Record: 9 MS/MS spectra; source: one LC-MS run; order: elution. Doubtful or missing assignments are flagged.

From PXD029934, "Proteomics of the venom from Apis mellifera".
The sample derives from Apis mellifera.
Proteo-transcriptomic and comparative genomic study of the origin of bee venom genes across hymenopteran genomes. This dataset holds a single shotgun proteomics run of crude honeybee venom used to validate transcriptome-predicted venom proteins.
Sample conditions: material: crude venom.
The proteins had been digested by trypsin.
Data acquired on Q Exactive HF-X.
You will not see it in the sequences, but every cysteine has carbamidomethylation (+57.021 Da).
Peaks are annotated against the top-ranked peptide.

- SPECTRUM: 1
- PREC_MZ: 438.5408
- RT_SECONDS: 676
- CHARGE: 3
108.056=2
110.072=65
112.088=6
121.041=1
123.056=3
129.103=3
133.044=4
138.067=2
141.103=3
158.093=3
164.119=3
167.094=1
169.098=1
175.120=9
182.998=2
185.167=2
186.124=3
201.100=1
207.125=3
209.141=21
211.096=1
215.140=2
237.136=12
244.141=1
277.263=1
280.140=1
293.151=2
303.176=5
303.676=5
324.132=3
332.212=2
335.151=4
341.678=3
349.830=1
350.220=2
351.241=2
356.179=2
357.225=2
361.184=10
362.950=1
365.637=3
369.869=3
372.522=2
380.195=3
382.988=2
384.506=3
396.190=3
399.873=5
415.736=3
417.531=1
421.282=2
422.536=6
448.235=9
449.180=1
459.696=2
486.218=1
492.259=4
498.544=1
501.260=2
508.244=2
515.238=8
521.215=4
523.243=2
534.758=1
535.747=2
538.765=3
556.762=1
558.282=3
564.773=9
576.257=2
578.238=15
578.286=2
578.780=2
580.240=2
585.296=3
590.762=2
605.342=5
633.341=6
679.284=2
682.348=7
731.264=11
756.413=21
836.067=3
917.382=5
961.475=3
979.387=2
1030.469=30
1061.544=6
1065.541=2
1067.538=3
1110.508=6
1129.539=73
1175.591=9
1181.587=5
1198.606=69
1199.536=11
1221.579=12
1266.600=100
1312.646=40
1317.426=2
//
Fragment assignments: no assignments
Proposed peptides: unidentified

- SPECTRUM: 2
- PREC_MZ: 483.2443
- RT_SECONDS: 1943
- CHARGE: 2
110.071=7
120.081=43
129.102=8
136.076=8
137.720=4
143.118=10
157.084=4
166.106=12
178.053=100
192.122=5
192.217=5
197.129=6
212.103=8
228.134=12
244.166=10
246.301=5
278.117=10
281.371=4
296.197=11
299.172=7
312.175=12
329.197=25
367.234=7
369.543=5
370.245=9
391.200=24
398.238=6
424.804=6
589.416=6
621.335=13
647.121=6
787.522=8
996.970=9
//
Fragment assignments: no assignments
Proposed peptides: no peptide assigned

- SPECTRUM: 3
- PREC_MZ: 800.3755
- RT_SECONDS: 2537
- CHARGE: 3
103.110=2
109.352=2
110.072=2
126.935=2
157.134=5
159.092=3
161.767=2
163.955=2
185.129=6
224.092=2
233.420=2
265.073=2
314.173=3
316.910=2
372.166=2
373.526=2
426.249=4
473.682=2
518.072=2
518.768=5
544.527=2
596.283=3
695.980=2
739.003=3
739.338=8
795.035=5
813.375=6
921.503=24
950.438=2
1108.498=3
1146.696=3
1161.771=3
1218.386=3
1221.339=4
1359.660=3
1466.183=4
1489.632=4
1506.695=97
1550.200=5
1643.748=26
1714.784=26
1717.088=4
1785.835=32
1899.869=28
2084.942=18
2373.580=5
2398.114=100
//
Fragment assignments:
110.072  immonium H
157.134  a2
159.092  immonium W
185.129  b2
314.173  b3
372.166  int WNA
426.249  y4
518.768  y10^2+
596.283  b5-H2O
739.003  y20^3+
739.338  b7-NH3
813.375  y15-H2O^2+
921.503  y9
950.438  y18^2+
1506.695  y14
1643.748  y15
1714.784  y16
1785.835  y17
1899.869  y18
Proposed peptides:
1) ALEWNAAHPEEDDGGQPRPPGR [fairly confident, 90%]
Formula: C102H151N33O35
Mass error: -0.2 ppm
Bond coverage: 10 of 21

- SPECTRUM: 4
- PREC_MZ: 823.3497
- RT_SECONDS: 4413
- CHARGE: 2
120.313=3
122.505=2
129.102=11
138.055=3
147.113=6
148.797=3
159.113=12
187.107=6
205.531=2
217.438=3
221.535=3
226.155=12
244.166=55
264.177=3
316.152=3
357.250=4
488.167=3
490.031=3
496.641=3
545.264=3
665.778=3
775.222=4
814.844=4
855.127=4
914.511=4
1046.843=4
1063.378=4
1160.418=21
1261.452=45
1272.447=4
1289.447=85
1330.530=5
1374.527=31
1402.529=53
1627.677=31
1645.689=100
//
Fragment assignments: no assignments
Proposed peptides: unknown

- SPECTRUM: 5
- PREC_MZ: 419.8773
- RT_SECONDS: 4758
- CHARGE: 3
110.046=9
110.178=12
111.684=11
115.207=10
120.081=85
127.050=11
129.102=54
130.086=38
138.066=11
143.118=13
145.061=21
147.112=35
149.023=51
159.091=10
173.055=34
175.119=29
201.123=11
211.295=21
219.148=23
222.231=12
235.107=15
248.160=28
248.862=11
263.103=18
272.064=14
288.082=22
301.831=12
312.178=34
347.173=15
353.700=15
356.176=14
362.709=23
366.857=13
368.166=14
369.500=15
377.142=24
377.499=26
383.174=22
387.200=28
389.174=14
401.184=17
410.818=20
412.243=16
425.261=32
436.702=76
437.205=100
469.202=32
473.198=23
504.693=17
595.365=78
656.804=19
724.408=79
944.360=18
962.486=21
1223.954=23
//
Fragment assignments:
120.081  immonium F
145.061  a2
173.055  b2
175.119  y1
288.082  b3
312.178  y2
353.700  y6-H2O^2+
362.709  y6^2+
412.243  y7^2+
425.261  y3
595.365  y5
724.408  y6
Proposed peptides:
1) DGDFVEGLLHR [fairly confident, 90%]
Formula: C55H84N16O18
Mass error: -3.9 ppm
Bond coverage: 8 of 10
Source protein: Uncharacterized protein LOC408327 (408327, A0A7M7R554)

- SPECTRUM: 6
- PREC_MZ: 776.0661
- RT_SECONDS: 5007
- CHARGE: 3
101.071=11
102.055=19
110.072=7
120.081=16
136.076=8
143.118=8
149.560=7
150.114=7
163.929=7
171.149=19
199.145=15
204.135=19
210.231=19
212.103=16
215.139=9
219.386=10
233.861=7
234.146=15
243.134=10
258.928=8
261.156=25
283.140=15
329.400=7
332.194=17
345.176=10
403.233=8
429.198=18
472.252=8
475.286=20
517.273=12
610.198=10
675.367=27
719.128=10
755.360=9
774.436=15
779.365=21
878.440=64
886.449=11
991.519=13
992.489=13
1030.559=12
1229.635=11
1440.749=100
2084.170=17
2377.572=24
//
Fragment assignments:
101.071  immonium Q
102.055  immonium E
171.149  a2
199.145  b2
234.146  y2
283.140  int PNA
345.176  y3-NH3
429.198  b4
475.286  y4
675.367  y6
755.360  b8-H2O
774.436  y7
886.449  b9
1030.559  y9
1229.635  y11
1440.749  y13
Proposed peptides:
1) VVDDISSGIPNAQQQVAELQSK [fairly confident, 90%]
Formula: C98H164N28O37
Mass error: -2.0 ppm
Bond coverage: 9 of 21
Source protein: Apolipophorin-III-like protein (A4, A0A8U1C068)

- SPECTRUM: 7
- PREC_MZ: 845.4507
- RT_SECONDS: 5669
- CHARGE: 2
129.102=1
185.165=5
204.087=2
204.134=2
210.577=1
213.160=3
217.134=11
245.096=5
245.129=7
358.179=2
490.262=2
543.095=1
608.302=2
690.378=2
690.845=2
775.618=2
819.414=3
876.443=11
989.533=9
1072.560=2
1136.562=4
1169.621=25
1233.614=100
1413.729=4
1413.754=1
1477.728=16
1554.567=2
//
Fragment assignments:
129.102  y1-H2O
185.165  a2
204.134  y2
213.160  b2
217.134  int PF-CO
245.096  int PM[Oxidation]
245.129  int PF
358.179  int PM[Oxidation]L
490.262  y5
608.302  y12-H2O^2+
690.378  y7
690.845  y13^2+
819.414  y8
876.443  y9
989.533  y10
1072.560  y11-CH4SO
1136.562  y11
1169.621  y12-CH4SO
1233.614  y12
1413.729  y14-CH4SO
1477.728  y14
Proposed peptides:
1) LVPFPM[Oxidation]LGESLGTQGK [confident, 99%]
Formula: C76H124N18O23S
Mass error: +3.6 ppm
Bond coverage: 10 of 15
Source protein: Prosaposin isoform X1 (408808, A0A7M7GQ60)

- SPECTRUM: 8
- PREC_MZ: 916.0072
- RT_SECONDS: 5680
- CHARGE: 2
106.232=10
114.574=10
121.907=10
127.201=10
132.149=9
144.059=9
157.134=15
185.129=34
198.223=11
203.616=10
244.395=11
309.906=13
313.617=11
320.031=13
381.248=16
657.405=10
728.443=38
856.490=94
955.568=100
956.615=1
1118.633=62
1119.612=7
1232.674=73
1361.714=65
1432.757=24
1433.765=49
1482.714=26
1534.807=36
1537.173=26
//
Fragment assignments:
157.134  a2
185.129  b2
381.248  b4-H2O
657.405  y5
728.443  y6
955.568  y8
1118.633  y9
1232.674  y10
1361.714  y11
1432.757  y12
Proposed peptides:
1) ALLTAENYVQAQQILR [confident, 99%]
Formula: C81H135N23O25
Mass error: -0.1 ppm
Bond coverage: 8 of 15
Source protein: Uncharacterized protein LOC408592 isoform X1 (408592, A0A7M7LPD4)

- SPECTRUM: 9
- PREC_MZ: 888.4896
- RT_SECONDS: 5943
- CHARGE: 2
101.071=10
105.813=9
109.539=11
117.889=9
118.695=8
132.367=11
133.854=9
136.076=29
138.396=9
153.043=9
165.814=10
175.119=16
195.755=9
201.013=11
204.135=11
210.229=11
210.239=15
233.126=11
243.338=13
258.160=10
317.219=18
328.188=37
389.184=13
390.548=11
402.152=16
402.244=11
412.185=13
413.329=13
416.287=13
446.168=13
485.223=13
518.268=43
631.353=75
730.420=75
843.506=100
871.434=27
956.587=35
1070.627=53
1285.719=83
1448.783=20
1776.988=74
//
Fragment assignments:
101.071  immonium Q
136.076  immonium Y
175.119  y1
328.188  b3
518.268  y5
631.353  y6
730.420  y7
843.506  y8
956.587  y9
1070.627  y10
1285.719  y12
1448.783  y13
Proposed peptides:
1) VDLYSQNILVISANAR [confident, 99%]
Formula: C78H130N22O25
Mass error: +3.9 ppm
Bond coverage: 9 of 15
Source protein: Glucosidase II subunit alpha (551205, A0A7M7IXJ7)